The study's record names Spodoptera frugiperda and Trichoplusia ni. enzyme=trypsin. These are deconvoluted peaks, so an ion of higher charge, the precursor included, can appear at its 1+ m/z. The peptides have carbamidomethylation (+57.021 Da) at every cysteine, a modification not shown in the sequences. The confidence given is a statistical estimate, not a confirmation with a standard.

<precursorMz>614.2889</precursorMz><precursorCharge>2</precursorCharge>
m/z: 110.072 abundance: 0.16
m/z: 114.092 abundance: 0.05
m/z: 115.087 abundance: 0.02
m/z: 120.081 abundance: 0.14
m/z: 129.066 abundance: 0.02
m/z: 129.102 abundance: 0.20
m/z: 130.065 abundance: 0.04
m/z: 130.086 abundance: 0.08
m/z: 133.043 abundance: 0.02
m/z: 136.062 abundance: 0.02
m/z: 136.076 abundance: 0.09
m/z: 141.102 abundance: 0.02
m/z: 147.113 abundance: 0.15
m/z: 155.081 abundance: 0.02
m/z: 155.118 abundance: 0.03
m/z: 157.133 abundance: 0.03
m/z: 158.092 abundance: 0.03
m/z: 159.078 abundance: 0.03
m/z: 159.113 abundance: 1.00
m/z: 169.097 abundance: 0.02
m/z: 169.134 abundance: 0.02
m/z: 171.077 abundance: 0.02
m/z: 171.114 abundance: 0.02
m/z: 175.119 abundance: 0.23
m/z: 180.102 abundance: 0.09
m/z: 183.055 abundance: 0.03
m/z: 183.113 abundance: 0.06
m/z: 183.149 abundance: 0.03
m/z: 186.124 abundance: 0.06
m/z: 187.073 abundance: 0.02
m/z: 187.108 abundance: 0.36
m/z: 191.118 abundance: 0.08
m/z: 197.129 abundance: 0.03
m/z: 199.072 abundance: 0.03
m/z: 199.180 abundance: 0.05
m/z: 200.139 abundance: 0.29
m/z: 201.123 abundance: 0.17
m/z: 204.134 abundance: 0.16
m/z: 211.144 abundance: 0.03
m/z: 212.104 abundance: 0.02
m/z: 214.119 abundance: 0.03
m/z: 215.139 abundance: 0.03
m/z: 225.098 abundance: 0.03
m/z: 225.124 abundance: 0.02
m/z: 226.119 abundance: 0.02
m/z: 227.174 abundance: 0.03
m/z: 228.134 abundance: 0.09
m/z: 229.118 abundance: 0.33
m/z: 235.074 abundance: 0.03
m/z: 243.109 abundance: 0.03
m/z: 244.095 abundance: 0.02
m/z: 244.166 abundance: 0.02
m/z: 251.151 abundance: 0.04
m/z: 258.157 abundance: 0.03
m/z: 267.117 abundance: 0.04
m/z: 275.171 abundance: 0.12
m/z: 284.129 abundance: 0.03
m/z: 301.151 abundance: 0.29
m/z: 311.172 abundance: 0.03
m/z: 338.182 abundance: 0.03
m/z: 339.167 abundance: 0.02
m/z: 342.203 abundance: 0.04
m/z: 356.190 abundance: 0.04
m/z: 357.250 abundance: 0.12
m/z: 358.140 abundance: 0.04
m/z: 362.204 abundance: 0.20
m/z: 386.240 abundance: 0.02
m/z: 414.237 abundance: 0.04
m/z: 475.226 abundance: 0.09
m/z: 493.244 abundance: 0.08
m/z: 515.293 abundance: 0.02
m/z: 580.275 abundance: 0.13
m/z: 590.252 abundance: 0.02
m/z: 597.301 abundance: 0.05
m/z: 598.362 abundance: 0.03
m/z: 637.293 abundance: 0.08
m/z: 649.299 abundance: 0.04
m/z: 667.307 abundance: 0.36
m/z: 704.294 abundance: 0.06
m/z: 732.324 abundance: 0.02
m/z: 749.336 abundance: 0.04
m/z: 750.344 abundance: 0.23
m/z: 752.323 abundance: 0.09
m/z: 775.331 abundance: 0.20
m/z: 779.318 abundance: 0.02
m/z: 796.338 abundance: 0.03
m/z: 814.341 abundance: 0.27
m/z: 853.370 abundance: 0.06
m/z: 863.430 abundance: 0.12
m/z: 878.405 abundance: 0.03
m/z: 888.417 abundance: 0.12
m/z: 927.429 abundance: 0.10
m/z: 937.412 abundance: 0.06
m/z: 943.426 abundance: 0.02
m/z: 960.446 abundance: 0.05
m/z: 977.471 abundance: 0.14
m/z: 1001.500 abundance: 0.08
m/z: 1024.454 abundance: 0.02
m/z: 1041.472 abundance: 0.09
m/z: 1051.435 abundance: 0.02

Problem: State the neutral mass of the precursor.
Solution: 1226.563 Da, obtained as 2 × (m/z − 1.00728).

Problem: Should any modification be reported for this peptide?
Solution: Reportable modification: yes; oxidation on M5.

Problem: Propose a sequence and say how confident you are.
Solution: SVNLM(+15.99)SSMSAGK
Probability correct: 99%
Other possibilities: none found

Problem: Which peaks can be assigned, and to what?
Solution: [(129.066, "internal AG"), (129.102, "y1-H2O"), (130.086, "y1-NH3"), (147.113, "y1"), (159.113, "a2"), (169.097, "b2-H2O"), (186.124, "y2-H2O"), (187.108, "b2"), (200.139, "internal NL-CO"), (204.134, "y2"), (214.119, "internal VN"), (228.134, "internal NL"), (235.074, "internal M(+15.99)S"), (275.171, "y3"), (301.151, "b3"), (362.204, "y4"), (386.240, "a4"), (414.237, "b4"), (493.244, "y5"), (580.275, "y6"), (649.299, "y7-H2O"), (667.307, "y7"), (750.344, "y8-CH4SO"), (796.338, "y8-H2O"), (814.341, "y8"), (863.430, "y9-CH4SO"), (927.429, "y9"), (960.446, "b10-CH4SO"), (977.471, "y10-CH4SO"), (1041.472, "y10")]

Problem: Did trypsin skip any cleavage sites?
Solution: Count: 0.

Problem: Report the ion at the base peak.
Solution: The m/z 159.113 peak is a2, meaning the first 2 residues (SV), charge 1+, minus CO.

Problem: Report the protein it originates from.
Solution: SFRICE026222.2 (SFRICE026222.2, A0A2H1VS75, Spodoptera frugiperda), residues 189 to 200 (other genes whose proteins hold it: 1).

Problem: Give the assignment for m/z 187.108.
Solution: For m/z 187.108, the assignment is b2: the first 2 residues (SV), charge 1+.